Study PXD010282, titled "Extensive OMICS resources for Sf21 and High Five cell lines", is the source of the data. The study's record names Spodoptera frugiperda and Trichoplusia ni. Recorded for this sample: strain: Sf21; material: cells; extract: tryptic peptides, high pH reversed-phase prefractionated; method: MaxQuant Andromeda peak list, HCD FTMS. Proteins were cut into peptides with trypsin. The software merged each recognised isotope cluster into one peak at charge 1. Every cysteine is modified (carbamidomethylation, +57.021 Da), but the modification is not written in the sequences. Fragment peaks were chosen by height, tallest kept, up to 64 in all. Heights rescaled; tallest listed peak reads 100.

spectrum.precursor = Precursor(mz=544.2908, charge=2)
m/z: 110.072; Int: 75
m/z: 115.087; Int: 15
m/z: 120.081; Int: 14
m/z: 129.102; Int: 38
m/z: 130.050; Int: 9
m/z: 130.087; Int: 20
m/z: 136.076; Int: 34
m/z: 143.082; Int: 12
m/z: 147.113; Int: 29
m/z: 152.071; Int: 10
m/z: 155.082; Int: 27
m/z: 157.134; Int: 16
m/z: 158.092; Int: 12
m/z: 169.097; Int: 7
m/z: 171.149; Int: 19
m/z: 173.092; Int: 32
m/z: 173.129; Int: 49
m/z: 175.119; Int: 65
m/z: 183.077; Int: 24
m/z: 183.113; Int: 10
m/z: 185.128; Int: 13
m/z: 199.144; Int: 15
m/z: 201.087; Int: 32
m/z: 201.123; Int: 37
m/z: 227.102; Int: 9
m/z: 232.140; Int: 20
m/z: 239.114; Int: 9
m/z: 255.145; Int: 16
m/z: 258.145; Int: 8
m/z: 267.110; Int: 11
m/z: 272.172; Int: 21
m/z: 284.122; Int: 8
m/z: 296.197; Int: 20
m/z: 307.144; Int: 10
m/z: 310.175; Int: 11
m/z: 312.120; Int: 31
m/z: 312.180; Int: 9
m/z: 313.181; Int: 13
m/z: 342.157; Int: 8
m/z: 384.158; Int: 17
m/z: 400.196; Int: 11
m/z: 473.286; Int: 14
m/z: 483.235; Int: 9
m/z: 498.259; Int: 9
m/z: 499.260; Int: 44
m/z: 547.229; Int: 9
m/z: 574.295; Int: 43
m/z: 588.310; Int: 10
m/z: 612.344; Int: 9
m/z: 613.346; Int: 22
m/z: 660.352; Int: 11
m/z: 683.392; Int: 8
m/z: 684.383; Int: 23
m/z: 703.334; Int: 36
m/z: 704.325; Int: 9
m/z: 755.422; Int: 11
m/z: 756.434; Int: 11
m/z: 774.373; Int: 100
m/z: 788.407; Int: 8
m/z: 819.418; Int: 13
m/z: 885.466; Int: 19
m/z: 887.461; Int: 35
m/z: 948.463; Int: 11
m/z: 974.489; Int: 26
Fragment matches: y1 +R at 175.12 | y2 +P at 272.17 | y5 +SNT at 574.30 | y6 +E at 703.33 | y7 +A at 774.37 | y8 +I at 887.46 | y9 +S at 974.49 | b2 +LS at 201.12 | y1-NH3 at 158.09 | y2-NH3 at 255.15 | b2-H2O at 183.11 | b3-H2O at 296.20 | a2 at 173.13
Proposed peptides:
1. LSIAESNTPR (0.99)
Chemical formula: C45H78N14O17; Calculated monoisotopic mass: 1086.5669 Da; Mass error: +0.1 ppm; Explained intensity: 35%; Measured neutral mass: 1086.567 Da; Stretches of unproven order: S6-T8